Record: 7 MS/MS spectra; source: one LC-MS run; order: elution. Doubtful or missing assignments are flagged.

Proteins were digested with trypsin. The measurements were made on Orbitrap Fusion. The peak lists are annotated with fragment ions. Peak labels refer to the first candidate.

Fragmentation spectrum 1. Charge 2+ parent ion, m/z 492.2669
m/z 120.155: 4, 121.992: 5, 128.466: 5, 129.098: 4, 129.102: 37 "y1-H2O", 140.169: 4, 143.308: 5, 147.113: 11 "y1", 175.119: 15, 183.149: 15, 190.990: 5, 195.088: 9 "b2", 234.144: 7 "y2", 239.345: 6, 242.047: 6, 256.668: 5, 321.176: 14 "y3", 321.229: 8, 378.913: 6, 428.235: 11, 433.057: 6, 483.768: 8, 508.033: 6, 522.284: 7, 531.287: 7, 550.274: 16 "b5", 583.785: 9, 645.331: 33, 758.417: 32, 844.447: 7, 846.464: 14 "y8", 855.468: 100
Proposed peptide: HGLQNISSK
Confidence: 0.95
Next best: none in contention
Mods: none
Calculated monoisotopic mass: 982.5196 Da
Backbone bonds with an ion: 6 of 8
Measured neutral mass: 982.519 Da
Order not fixed by the main ion series: L3-N5

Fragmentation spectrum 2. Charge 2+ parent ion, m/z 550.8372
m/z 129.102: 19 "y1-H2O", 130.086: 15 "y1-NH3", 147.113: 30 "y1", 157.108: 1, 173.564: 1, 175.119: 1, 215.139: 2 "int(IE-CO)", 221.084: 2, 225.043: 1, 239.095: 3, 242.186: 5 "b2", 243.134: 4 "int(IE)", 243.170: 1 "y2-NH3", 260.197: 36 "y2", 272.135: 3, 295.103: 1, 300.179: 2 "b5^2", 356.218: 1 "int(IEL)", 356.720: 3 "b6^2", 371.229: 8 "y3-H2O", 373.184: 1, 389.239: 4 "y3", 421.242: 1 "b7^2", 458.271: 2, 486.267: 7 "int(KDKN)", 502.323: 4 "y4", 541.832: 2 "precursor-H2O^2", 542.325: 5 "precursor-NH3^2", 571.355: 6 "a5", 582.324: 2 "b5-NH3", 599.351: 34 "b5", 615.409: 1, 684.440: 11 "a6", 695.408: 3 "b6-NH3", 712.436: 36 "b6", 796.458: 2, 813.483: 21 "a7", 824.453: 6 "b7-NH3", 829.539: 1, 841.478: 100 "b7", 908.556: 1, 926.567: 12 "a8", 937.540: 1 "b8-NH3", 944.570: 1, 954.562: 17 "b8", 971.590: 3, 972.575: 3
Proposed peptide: IKDKNIELK
Confidence: 0.35
Next best: none in contention
Measured neutral mass: 1099.660 Da

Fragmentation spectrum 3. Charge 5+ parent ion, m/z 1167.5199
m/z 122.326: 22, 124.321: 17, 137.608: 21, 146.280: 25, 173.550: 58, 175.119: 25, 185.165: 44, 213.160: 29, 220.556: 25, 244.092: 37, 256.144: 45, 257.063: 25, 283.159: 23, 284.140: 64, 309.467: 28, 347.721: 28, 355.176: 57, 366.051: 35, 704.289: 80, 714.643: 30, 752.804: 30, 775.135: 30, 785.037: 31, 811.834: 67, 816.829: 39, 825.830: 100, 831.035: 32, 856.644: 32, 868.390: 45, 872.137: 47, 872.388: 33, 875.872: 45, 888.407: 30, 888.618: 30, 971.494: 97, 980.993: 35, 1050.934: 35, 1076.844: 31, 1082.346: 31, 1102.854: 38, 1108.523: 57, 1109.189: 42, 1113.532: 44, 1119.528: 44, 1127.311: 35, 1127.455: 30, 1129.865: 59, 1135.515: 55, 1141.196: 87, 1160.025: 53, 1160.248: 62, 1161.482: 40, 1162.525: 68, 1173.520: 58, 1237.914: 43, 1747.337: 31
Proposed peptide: no confident match
Measured neutral mass: 5832.563 Da

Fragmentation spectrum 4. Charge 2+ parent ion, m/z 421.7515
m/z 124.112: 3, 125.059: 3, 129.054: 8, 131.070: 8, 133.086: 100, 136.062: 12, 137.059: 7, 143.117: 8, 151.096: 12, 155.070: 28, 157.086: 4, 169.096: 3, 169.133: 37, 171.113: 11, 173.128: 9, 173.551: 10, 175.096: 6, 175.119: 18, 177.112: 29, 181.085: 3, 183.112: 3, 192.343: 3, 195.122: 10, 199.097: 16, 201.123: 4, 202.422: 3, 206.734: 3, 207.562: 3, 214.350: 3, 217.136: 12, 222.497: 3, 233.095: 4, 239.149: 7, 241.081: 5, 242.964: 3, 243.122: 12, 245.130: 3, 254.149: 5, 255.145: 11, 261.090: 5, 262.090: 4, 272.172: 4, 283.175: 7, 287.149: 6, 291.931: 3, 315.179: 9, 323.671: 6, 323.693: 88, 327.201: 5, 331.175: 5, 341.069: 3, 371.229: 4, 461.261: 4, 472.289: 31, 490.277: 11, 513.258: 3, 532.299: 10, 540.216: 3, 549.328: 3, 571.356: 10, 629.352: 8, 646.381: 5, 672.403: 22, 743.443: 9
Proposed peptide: unassigned
Measured neutral mass: 841.488 Da

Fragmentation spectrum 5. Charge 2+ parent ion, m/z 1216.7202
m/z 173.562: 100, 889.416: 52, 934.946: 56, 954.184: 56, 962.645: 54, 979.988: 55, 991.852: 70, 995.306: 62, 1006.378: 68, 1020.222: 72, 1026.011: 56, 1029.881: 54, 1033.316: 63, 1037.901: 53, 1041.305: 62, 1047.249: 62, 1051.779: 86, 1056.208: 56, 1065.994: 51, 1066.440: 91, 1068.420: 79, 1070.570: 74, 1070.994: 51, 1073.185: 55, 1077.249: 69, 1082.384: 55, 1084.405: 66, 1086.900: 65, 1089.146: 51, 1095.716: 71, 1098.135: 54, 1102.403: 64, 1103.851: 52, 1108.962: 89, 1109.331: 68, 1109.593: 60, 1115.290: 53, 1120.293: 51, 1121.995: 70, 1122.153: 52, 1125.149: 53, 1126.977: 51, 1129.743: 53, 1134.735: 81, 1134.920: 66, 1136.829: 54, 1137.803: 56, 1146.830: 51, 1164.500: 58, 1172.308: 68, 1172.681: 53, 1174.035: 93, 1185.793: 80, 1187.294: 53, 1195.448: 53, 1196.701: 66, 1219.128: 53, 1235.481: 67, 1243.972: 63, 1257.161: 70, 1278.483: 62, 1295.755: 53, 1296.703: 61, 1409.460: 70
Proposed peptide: not identified
Measured neutral mass: 2431.426 Da

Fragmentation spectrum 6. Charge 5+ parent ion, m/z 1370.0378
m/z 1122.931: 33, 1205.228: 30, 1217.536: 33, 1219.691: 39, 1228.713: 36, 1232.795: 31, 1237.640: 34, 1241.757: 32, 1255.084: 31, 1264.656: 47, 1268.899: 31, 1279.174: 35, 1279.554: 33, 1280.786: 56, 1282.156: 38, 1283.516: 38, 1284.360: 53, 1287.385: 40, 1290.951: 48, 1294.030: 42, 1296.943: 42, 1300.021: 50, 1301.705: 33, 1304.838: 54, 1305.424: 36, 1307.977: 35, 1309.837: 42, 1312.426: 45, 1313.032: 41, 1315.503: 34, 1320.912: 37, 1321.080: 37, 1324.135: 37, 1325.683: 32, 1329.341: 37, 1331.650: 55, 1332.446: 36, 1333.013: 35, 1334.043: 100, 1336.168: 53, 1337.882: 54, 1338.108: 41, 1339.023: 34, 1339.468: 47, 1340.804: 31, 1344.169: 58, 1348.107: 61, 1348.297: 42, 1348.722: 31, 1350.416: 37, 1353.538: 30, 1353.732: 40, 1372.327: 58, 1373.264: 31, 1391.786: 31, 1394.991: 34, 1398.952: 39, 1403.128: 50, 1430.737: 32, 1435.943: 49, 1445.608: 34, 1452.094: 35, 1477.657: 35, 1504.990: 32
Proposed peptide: none found
Measured neutral mass: 6845.153 Da

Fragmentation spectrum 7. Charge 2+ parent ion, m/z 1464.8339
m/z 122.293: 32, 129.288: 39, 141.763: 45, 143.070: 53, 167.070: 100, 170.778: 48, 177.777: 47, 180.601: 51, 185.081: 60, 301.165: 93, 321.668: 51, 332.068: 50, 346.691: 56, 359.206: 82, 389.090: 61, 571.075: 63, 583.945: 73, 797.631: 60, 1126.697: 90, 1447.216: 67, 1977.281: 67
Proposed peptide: not identified
Measured neutral mass: 2927.653 Da